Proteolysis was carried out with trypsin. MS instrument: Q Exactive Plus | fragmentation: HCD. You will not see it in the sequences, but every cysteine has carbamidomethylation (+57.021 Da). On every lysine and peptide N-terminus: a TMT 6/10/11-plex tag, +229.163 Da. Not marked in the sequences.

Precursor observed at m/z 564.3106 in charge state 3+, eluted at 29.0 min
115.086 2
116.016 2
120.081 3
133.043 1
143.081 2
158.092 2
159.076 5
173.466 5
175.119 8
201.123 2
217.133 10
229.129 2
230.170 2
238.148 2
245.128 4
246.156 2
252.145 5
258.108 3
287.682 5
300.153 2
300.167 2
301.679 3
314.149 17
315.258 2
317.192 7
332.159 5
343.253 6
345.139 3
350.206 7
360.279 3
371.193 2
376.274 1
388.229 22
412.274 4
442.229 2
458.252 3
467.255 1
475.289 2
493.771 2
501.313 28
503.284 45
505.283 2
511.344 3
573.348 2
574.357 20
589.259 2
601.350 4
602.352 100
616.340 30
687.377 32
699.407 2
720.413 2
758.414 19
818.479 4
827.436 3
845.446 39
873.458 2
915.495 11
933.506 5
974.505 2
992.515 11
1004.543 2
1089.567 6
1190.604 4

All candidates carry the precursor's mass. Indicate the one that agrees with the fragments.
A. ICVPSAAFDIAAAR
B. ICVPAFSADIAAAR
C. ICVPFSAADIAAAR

Best fit: C
Compare the matched b and y ions: 13 for A, 15 for B and 18 for C.

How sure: very high
Marked peaks:
| m/z | ion |
|---|---|
| 115.09 | int. AA-CO |
| 120.08 | imm(F) |
| 133.04 | imm(C(cam)) |
| 143.08 | int. AA |
| 158.09 | y1-NH3 |
| 159.08 | int. SA |
| 175.12 | y1 |
| 217.13 | int. PF-CO |
| 229.13 | y2-NH3 |
| 230.17 | intact tag |
| 245.13 | int. PF |
| 246.16 | y2 |
| 258.11 | int. AAD |
| 300.15 | int. ADI |
| 300.17 | y3-NH3 |
| 314.15 | int. PFS-H2O |
| 315.26 | a1 |
| 317.19 | y3 |
| 332.16 | int. PFS |
| 343.25 | b1 |
| 345.14 | int. SAAD |
| 371.19 | y8-NH3++ |
| 388.23 | y4 |
| 475.29 | a2 |
| 501.31 | y5 |
| 503.28 | b2 |
| 574.36 | a3 |
| 589.26 | int. PFSAAD |
| 602.35 | b3 |
| 616.34 | y6 |
| 687.38 | y7 |
| 699.41 | b4 |
| 758.41 | y8 |
| 827.44 | y9-H2O |
| 845.45 | y9 |
| 915.50 | b6-H2O |
| 933.51 | b6 |
| 974.51 | y10-H2O |
| 992.52 | y10 |
| 1004.54 | b7 |
| 1089.57 | y11 |
| 1190.60 | b9 |